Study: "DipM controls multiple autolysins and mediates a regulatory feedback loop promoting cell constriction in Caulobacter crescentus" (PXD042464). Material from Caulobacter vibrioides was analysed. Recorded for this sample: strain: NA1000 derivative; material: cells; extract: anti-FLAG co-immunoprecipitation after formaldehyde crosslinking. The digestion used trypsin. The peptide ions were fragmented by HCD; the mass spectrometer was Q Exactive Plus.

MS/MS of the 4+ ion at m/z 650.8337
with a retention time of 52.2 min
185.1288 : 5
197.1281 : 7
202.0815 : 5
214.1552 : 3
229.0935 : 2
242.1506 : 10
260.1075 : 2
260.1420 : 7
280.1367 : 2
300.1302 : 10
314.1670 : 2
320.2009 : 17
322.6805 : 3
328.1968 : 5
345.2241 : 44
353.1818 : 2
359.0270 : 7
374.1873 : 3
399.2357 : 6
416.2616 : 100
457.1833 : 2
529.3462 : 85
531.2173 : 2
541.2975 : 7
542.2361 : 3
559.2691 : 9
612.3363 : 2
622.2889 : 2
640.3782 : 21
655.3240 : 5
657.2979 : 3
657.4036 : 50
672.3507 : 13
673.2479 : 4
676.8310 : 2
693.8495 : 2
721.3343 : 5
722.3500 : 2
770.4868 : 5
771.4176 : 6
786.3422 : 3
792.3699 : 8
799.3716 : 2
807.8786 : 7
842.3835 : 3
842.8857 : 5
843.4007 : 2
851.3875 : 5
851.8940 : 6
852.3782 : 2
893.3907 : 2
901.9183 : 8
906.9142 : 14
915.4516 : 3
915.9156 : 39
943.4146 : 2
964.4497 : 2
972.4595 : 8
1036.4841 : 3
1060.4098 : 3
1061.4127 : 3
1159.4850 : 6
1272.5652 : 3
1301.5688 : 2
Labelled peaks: [(345.2241, "y3 +GLR"), (416.2616, "y4 +A"), (529.3462, "y5 +I"), (657.4036, "y6 +Q"), (770.4868, "y7 +I"), (915.4516, "y16²⁺"), (260.1420, "b2 +MK"), (374.1873, "b3 +N"), (559.2691, "b5 +NA"), (280.1367, "b5²⁺"), (672.3507, "b6 +I"), (771.4176, "b7 +V"), (676.8310, "b12²⁺"), (807.8786, "b14²⁺ +FD"), (851.3875, "b15²⁺ +S"), (915.9156, "b16²⁺ +E"), (972.4595, "b17²⁺ +I"), (1036.4841, "b18²⁺ +Q"), (328.1968, "y3-NH3"), (399.2357, "y4-NH3"), (640.3782, "y6-NH3"), (542.2361, "b5-NH3"), (655.3240, "b6-NH3"), (799.3716, "b14-NH3²⁺"), (842.3835, "b15-H2O²⁺"), (842.8857, "b15-NH3²⁺"), (906.9142, "b16-H2O²⁺"), (185.1288, "internal-AI"), (214.1552, "internal-IQ-CO"), (229.0935, "internal-NN"), (242.1506, "internal-IQ"), (260.1075, "internal-VC[Carbamidomethyl]"), (300.1302, "internal-NNA"), (457.1833, "internal-GHFD"), (851.8940, "b15²⁺ iso1")]
Putative IDs: {"MKNNAIVC[Carbamidomethyl]NIGHFDSEIQIAGLR": "99%"}
Modified residues: carbamidomethylation on C8; Mass error: +2.2 ppm; Backbone bonds with an ion: 13 of 22; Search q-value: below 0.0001; From protein: Adenosylhomocysteinase (ahcY, Q9ABH0); Observed mass: 2599.306 Da